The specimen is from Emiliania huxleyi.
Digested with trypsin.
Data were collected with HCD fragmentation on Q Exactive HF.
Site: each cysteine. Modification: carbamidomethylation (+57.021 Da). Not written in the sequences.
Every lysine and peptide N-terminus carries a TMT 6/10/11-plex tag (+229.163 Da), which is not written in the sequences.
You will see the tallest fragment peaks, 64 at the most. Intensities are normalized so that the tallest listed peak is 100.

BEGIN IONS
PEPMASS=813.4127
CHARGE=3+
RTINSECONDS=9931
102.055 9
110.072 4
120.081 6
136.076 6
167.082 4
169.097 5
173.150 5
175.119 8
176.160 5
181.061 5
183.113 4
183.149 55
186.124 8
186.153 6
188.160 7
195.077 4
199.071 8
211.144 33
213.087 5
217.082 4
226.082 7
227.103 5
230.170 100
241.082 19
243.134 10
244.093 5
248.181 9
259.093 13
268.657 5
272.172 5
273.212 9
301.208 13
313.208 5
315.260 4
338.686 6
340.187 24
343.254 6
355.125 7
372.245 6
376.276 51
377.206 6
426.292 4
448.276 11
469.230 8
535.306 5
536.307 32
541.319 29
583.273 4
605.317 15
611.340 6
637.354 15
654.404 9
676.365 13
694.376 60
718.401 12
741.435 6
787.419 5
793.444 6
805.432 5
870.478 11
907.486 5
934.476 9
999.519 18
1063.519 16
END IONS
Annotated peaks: 102.055 -> imm E; 230.170 -> cleaved tag; 268.657 -> y2 2+; 338.686 -> y4-H2O 2+; 340.187 -> EPL internal; 376.276 -> y1; 377.206 -> b1; 426.292 -> b2-CH4SO; 469.230 -> EEPL internal; 536.307 -> y2; 541.319 -> b3-CH4SO; 583.273 -> PLEEN internal; 605.317 -> b3; 637.354 -> y3; 654.404 -> b4-CH4SO; 676.365 -> y4-H2O; 694.376 -> y4; 718.401 -> b4; 741.435 -> b5-CH4SO; 787.419 -> b5-H2O; 793.444 -> y5; 805.432 -> b5; 870.478 -> b6-CH4SO; 907.486 -> y6; 934.476 -> b6; 999.519 -> b7-CH4SO; 1063.519 -> b7
Top candidate: M[Oxidation]LDLSEEPLEENVGTCK
Posterior probability: 0.99
Alternatives: -
Formula: C97[13C]8H174N22[15N]2O37S2
Explained intensity: 60%
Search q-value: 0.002
Measured neutral mass: 2437.216 Da
Termini: one end was not made by the enzyme